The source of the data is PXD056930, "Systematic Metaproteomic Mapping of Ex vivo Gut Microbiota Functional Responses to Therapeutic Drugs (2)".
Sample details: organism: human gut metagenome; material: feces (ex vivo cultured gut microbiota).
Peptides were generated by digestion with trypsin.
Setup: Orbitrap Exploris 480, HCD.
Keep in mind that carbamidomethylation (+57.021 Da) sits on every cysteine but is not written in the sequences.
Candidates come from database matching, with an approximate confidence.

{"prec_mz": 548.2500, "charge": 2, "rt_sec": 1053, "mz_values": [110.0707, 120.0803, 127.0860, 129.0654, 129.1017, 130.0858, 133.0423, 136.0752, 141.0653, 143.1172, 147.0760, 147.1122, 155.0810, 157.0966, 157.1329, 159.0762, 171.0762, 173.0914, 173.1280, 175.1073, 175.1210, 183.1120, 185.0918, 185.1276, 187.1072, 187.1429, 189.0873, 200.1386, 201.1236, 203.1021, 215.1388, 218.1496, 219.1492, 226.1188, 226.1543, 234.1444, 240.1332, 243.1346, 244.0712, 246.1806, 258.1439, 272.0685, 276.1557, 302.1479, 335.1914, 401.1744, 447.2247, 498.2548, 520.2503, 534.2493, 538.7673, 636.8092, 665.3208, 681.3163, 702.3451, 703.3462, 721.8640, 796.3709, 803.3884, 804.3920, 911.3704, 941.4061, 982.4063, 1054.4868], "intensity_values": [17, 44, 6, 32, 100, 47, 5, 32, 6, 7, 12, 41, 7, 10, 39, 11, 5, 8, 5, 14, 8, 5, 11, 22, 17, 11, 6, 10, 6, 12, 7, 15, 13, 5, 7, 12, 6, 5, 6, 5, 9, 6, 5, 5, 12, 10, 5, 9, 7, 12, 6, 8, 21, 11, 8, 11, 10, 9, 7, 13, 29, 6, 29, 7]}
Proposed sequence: IADDFSNDAK
Confidence: firm, 99%
Competing matches: none found
PTMs: none | Theoretical neutral mass: 1094.4880 Da | Error: -2.3 ppm | Explained intensity: 45% | Bonds covered: 6 of 9 | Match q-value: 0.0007 | Precursor neutral mass: 1094.485 Da
Interpreted peaks: 147.1122 y1; 218.1496 y2; 534.2493 y5; 681.3163 y6; 911.3704 y8; 982.4063 y9; 185.1276 b2; 129.1017 y1-18; 130.0858 y1-17; 200.1386 y2-18; 201.1236 y2-17; 157.1329 a2; 120.0803 Imm-F